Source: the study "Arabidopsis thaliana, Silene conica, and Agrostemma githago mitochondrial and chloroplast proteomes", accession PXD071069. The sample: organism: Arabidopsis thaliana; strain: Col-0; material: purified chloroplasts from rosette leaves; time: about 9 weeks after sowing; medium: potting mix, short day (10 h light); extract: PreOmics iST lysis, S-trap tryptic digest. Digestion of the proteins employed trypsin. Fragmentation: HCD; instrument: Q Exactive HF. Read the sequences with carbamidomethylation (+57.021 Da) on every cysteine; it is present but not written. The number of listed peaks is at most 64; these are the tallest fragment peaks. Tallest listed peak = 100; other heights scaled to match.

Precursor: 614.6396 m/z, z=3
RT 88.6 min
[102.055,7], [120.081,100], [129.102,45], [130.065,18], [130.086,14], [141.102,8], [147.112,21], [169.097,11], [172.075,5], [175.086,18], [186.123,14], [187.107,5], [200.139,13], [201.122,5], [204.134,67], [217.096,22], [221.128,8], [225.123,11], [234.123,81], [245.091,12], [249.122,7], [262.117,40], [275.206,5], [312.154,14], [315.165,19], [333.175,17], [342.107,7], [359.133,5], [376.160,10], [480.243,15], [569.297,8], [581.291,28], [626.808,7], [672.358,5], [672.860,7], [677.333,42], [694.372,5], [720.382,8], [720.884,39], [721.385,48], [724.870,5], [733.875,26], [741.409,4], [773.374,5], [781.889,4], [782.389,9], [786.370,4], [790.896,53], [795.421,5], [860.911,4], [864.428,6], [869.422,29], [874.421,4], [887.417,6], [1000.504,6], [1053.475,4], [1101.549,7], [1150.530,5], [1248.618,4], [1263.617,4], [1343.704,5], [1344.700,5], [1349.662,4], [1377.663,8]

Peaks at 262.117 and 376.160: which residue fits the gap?
The residue matching the gap of 114.043 is asparagine (N), residue mass 114.043.

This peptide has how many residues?
Peptide length = 16 residues.

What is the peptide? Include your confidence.
NFNITDRGETITFEGK, secure

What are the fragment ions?
102.055 = immonium E, 120.081 = immonium F, 129.102 = y1-H2O, 130.086 = y1-NH3, 147.112 = y1, 186.123 = y2-H2O, 187.107 = y2-NH3, 204.134 = y2, 221.128 = int(TF-CO), 234.123 = a2, 245.091 = b2-NH3, 249.122 = int(TF), 262.117 = b2, 315.165 = y3-H2O, 333.175 = y3, 359.133 = b3-NH3, 376.160 = b3, 480.243 = y4, 569.297 = y10++, 581.291 = y5, 626.808 = y11++, 677.333 = y12++, 694.372 = y6, 724.870 = y13-H2O++, 733.875 = y13++, 781.889 = y14-H2O++, 782.389 = y14-NH3++, 790.896 = y14++, 795.421 = y7, 864.428 = y15++

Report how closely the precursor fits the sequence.
Using the theoretical m/z of 614.6391, one obtains an error of +0.8 ppm.